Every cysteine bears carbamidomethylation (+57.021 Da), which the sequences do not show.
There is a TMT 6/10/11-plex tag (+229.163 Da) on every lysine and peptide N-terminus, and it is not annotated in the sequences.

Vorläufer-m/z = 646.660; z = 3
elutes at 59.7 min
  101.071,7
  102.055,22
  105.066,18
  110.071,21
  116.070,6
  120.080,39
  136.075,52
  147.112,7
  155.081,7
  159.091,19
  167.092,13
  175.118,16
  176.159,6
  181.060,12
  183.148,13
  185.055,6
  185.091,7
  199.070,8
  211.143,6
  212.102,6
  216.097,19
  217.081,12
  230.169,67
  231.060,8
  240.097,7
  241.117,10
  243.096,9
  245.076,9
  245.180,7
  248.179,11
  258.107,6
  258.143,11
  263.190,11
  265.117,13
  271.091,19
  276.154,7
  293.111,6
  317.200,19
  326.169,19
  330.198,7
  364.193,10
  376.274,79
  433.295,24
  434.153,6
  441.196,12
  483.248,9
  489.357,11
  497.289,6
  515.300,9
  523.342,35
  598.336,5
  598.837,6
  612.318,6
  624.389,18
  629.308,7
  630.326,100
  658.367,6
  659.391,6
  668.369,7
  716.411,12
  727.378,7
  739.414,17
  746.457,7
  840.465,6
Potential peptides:
* SPTDPLDDEDTFK, probability 0.99
Modified residues: only the fixed ones; Formula: C79[13C]8H134N16[15N]2O31; Calculated monoisotopic mass: 1936.9671 Da; Explained intensity: 47%; Backbone bonds with an ion: 9 of 12; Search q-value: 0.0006; Source protein: Double-strand break repair protein MRE11 (Mre11, Q61216); Organism: Mus musculus; Precursor neutral mass: 1936.958 Da
Fragment ions: 102.055 (imm. E) | 120.080 (imm. F) | 230.169 (whole tag) | 317.200 (b1) | 326.169 (internal DPL) | 376.274 (y1) | 441.196 (internal DPLD) | 497.289 (b3-H2O) | 515.300 (b3) | 523.342 (y2) | 612.318 (b4-H2O) | 624.389 (y3) | 630.326 (b4) | 727.378 (b5) | 739.414 (y4) | 840.465 (b6)

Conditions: Organism(s): Mus musculus. Digestion of the proteins employed trypsin. Fragmentation: HCD; instrument: Q Exactive Plus.